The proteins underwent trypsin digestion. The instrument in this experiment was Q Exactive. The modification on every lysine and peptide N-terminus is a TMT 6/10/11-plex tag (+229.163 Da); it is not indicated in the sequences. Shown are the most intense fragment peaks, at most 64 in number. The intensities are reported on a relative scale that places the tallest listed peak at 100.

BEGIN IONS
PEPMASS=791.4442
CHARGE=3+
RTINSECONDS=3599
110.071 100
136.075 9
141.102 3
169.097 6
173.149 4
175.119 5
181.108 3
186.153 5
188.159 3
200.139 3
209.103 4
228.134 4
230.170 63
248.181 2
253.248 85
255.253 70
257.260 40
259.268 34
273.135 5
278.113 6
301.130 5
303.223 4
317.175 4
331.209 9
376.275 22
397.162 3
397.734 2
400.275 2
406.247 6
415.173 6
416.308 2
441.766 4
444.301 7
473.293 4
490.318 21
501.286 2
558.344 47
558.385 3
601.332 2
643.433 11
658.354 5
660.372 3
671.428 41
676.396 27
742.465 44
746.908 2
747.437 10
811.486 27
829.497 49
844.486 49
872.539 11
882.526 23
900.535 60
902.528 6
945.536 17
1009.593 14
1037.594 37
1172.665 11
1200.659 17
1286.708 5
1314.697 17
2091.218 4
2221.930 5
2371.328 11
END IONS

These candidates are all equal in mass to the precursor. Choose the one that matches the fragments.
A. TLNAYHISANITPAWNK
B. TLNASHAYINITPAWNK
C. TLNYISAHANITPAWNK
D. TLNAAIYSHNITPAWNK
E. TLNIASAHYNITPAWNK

Result: E, TLNIASAHYNITPAWNK. Compare the matched b and y ions: 11 for A, 11 for B, 11 for C, 11 for D and 16 for E.

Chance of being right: 0.99
Peak labels: {"110.071": "imm(H)", "230.170": "tag ion", "900.535": "b7", "829.497": "b6", "844.486": "y5", "558.344": "b3", "742.465": "b5", "671.428": "b4", "1037.594": "b8", "811.486": "b6-H2O", "676.396": "y3", "882.526": "b7-H2O", "376.275": "y1", "490.318": "y2", "1314.697": "b10", "945.536": "y6", "1200.659": "b9", "1009.593": "a8", "872.539": "a7", "1172.665": "y8", "643.433": "a4", "747.437": "y4", "136.075": "imm(Y)", "444.301": "b2", "278.113": "internal-YN", "415.173": "internal-HYN", "169.097": "internal-PA", "301.130": "internal-HY", "1286.708": "a10", "273.135": "internal-HY-CO", "303.223": "a1", "209.103": "internal-AH", "473.293": "y2-NH3", "228.134": "internal-LN", "181.108": "internal-AH-CO", "141.102": "internal-PA-CO", "200.139": "internal-LN-CO", "416.308": "a2"}